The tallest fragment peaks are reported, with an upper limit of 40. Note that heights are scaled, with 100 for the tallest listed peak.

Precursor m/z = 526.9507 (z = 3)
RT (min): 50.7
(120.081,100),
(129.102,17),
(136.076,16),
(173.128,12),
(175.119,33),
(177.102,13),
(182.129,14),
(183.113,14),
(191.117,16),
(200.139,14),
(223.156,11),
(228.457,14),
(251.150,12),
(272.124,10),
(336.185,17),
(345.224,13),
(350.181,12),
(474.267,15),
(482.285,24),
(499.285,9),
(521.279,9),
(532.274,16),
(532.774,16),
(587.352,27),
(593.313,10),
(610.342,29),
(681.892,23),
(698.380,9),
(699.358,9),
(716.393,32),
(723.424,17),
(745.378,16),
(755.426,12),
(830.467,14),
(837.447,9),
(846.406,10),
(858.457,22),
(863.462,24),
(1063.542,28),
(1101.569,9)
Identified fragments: 175.119 = y1 +R | 345.224 = y3 +GL | 474.267 = y4 +E | 587.352 = y5 +L | 1101.569 = y9 | 698.380 = b6-H2O | 699.358 = b6-NH3 | 350.181 = b6-NH3 2+ | 200.139 = a2 | 521.279 = precursor-NH3 3+ | 223.156 = HL-CO internal | 251.150 = HL internal | 120.081 = immonium F
First choice: QVHLTHFELEGLR - 0.99
Mods: none; Elemental formula: C71H111N21O20; Monoisotopic mass: 1577.8314 Da; Precursor error: -0.7 ppm; Intensity explained: 37%; Backbone bonds with an ion: 5 of 12; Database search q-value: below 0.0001; Source protein: Lysine-specific demethylase 2A (KDM2A, Q9Y2K7); Protein's organism: Homo sapiens

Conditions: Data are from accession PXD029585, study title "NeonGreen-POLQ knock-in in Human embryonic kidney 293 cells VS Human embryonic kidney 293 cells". This sample is of Homo sapiens origin. Experimental condition: strain: HEK-293T; material: nuclear extract; extract: mNeonGreen-Trap immunoprecipitation. Proteins were proteolysed with trypsin. Mass spectrometer Orbitrap Exploris 480, fragmentation HCD.